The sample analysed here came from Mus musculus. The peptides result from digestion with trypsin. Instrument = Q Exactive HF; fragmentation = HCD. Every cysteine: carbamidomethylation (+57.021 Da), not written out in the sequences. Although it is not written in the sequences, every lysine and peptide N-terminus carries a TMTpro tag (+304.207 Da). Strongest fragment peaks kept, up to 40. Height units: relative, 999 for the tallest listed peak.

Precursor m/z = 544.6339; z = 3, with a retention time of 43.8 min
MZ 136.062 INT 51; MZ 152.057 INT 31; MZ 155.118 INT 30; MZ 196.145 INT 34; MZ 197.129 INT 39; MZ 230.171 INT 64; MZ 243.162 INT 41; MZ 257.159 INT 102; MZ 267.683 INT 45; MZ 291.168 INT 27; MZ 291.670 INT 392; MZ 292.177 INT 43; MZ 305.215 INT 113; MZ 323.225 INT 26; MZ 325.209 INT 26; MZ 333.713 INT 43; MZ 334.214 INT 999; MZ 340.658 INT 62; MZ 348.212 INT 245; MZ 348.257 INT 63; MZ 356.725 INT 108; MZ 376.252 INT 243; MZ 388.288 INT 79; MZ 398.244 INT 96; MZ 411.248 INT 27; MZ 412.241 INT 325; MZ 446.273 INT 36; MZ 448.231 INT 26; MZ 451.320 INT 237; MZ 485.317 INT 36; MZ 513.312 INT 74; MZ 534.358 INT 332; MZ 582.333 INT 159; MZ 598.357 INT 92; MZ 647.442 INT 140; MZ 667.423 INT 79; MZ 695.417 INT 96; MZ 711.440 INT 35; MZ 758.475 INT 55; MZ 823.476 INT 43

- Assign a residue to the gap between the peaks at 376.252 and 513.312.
  Here the gap is 137.060, a match for histidine (H) with its residue mass of 137.059.

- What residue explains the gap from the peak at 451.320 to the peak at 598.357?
  The two peaks differ by 147.037; this matches methionine (M) with oxidation, residue mass 147.035.

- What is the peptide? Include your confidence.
  AHS(+79.97)IQIM(+15.99)K (0.99)

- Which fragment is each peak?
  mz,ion
451.320,y1
598.357,y2
711.440,y3
376.252,b1
513.312,b2
257.159,b2++
340.658,b3++
534.358,y2-CH4SO
291.168,y2-NH3++
647.442,y3-CH4SO
582.333,b3-H3PO4
291.670,b3-H3PO4++
695.417,b4-H3PO4
348.212,b4-H3PO4++
823.476,b5-H3PO4
412.241,b5-H3PO4++
348.257,a1
485.317,a2
305.215,intact tag